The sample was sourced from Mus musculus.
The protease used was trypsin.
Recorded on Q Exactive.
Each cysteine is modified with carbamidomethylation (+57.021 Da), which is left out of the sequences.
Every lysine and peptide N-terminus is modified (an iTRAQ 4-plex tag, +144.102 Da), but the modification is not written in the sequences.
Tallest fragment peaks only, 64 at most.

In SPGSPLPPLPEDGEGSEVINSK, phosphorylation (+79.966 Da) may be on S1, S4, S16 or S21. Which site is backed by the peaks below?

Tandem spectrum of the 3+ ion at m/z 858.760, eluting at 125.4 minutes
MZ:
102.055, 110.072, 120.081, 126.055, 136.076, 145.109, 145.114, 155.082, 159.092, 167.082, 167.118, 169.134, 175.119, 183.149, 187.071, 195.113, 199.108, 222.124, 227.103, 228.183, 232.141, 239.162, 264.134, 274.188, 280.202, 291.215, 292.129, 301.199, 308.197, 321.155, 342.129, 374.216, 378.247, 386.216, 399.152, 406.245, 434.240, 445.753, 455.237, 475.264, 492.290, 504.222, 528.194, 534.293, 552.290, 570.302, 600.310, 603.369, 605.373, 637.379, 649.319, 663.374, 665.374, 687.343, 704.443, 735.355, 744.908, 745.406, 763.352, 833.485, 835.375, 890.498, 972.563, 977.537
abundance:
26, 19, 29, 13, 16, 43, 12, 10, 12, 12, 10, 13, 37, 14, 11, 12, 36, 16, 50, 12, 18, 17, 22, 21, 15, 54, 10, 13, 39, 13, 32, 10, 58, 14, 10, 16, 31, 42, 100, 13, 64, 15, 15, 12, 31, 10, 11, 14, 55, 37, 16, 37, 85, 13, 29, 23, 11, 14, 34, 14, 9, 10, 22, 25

S4 bears the modification, and the peptide is SPGS[Phospho]PLPPLPEDGEGSEVINSK. S4, not S1, is consistent with b1 at 232.141 and b3 at 386.216. The modification must be on S4, not on S16, to fit b6 at 763.352 and y8 at 977.537. When tested against y2 at 378.247, y3 at 492.290 and y4 at 605.373, the placement at S4 holds and the placement at S21 does not.

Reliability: confident
Fragment matches: 455.237 -> b4-H3PO4 | 665.374 -> b6-H3PO4 | 492.290 -> y3 | 378.247 -> y2 | 605.373 -> y4 | 291.215 -> y1 | 227.103 -> internal-PE | 145.109 -> intact tag | 308.197 -> internal-PLP | 199.108 -> internal-PE-CO | 763.352 -> b6 | 342.129 -> internal-PED | 552.290 -> b5-H3PO4 | 704.443 -> y5 | 102.055 -> imm. E | 977.537 -> y8 | 735.355 -> a6 | 972.563 -> b9-H3PO4 | 274.188 -> y1-NH3 | 232.141 -> b1 | 649.319 -> internal-PPLPED | 528.194 -> internal-PEDGE | 833.485 -> y6 | 386.216 -> b3 | 301.199 -> a2 | 475.264 -> y3-NH3 | 534.293 -> internal-PPLPE | 195.113 -> internal-PP | 187.071 -> internal-GE | 399.152 -> internal-PEDG | 167.118 -> internal-PP-CO | 155.082 -> internal-PG